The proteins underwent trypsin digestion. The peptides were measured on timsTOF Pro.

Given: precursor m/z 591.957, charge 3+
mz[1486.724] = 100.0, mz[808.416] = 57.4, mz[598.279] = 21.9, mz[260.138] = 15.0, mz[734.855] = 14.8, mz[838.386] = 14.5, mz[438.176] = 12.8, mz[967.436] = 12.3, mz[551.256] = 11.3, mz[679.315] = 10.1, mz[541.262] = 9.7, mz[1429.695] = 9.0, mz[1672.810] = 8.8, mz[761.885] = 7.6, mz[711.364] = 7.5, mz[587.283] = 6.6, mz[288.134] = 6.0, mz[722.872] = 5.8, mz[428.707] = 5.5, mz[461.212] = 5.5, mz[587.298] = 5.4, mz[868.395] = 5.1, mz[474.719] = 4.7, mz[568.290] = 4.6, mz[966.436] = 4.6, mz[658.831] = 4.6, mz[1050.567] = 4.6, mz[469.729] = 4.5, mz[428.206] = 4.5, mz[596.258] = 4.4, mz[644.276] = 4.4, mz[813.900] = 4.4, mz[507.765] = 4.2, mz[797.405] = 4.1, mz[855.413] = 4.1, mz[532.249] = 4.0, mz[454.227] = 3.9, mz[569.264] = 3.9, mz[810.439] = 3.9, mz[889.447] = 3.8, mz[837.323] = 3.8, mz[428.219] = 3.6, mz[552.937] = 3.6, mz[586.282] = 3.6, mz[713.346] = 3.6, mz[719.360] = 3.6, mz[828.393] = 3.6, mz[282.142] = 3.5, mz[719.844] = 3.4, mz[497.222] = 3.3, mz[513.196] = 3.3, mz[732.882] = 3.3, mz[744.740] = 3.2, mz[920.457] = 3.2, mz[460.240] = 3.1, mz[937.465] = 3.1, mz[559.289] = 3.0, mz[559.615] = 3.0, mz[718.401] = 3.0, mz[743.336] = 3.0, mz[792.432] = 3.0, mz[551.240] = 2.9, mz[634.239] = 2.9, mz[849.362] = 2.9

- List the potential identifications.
  - TWGGGHEIQPLGSSYGK (99%)

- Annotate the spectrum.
  260.138,a2
288.134,b2
454.227,y4
474.719,b9-H2O++
532.249,b10++
541.262,y5
586.282,precursor-NH3+++
596.258,b6
598.279,y6
711.364,y7
734.855,y15-H2O++
808.416,y8
828.393,y16-NH3++
838.386,b8
966.436,b9
1429.695,y14
1486.724,y15
1672.810,y16

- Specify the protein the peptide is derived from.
  Cytochrome oxidase subunit III (BKM63_09295, A0A1J7CQC2), residues 14 to 30 (shared; other genes: 1).

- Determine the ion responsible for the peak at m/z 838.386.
  m/z 838.386: b8, the first 8 residues (TWGGGHEI), charge 1+.